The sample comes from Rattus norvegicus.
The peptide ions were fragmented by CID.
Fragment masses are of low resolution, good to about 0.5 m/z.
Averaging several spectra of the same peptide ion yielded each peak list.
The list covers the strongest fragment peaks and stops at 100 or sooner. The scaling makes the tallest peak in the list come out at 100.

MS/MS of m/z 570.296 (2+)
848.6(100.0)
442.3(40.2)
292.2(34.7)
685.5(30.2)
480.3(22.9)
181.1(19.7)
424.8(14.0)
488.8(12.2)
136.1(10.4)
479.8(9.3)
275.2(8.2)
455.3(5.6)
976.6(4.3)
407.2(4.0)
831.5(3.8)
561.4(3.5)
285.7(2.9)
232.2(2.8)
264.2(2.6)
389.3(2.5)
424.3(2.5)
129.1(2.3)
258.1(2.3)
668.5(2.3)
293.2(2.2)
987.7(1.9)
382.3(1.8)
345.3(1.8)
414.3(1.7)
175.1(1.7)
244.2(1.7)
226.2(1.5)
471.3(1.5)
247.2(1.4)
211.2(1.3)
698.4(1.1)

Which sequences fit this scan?
YQYDKPLGR (secure, 99%)

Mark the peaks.
| m/z | ion |
|---|---|
| 848.6 | y7 |
| 442.3 | y4 |
| 292.2 | b2 |
| 685.5 | y6 |
| 424.8 | y7++ |
| 488.8 | y8++ |
| 479.8 | y8-H2O++ |
| 275.2 | b2-NH3 |
| 455.3 | b3 |
| 976.6 | y8 |
| 831.5 | y7-NH3 |
| 561.4 | prec-H2O++ |
| 285.7 | y5++ |
| 232.2 | y2 |
| 264.2 | a2 |
| 424.3 | y4-H2O |
| 668.5 | y6-NH3 |
| 345.3 | y3 |
| 698.4 | b5 |

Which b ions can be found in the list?
b2, b3 and b5.

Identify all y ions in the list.
y2, y3, y4, y5, y6, y7 and y8.